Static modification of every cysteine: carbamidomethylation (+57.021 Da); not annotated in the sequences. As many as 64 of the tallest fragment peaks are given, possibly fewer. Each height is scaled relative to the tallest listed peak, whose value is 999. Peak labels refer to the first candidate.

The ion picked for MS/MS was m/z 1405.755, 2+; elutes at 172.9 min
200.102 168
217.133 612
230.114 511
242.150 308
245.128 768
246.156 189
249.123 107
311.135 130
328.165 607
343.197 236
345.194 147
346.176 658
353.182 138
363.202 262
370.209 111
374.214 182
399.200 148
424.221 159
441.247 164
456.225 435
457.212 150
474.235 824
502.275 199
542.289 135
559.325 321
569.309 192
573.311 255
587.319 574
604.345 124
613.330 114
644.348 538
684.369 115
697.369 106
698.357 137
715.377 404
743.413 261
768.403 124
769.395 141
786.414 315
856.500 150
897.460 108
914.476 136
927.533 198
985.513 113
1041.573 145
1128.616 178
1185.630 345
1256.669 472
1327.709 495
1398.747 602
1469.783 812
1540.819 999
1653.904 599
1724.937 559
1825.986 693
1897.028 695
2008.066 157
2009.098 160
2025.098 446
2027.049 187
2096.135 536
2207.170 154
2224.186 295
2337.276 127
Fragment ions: y2 at 246.156 | y3 at 374.214 | y4 at 502.275 | y5 at 573.311 | y6 at 644.348 | y7 at 743.413 | y8 at 856.500 | y9 at 927.533 | y10 at 1041.573 | y11 at 1128.616 | y12 at 1185.630 | y13 at 1256.669 | y14 at 1327.709 | y15 at 1398.747 | y16 at 1469.783 | y17 at 1540.819 | y18 at 1653.904 | y19 at 1724.937 | y20 at 1825.986 | y21 at 1897.028 | y22 at 2025.098 | y23 at 2096.135 | y24 at 2224.186 | y25 at 2337.276 | b2 at 245.128 | b3 at 346.176 | b4 at 474.235 | b5 at 587.319 | b6 at 715.377 | b7 at 786.414 | b8 at 914.476 | b9 at 985.513 | y22-NH3 at 2008.066 | y24-NH3 at 2207.170 | b3-H2O at 328.165 | b4-H2O at 456.225 | b4-NH3 at 457.212 | b5-H2O at 569.309 | b6-H2O at 697.369 | b6-NH3 at 698.357 | b7-H2O at 768.403 | b7-NH3 at 769.395 | a2 at 217.133 | a5 at 559.325 | QA internal at 200.102 | TQ internal at 230.114 | QL internal at 242.150 | TQL internal at 343.197 | QLQ internal at 370.209 | QAQA internal at 399.200 | QLQA internal at 441.247
First choice: FPTQLQAQATALAAAAAGSNALVAAQQAR, probability 0.60; alternatively PFTQLQAQATALAAAAAGSNALVAAQQAR, probability 0.10
Neutral mass: 2809.495 Da

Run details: Source organism: Chlamydomonas reinhardtii. Experimental condition: strain: M32; genotype: wild type; material: isolated cilia. Protein cleavage by trypsin. MS instrument: Q Exactive HF | fragmentation: HCD.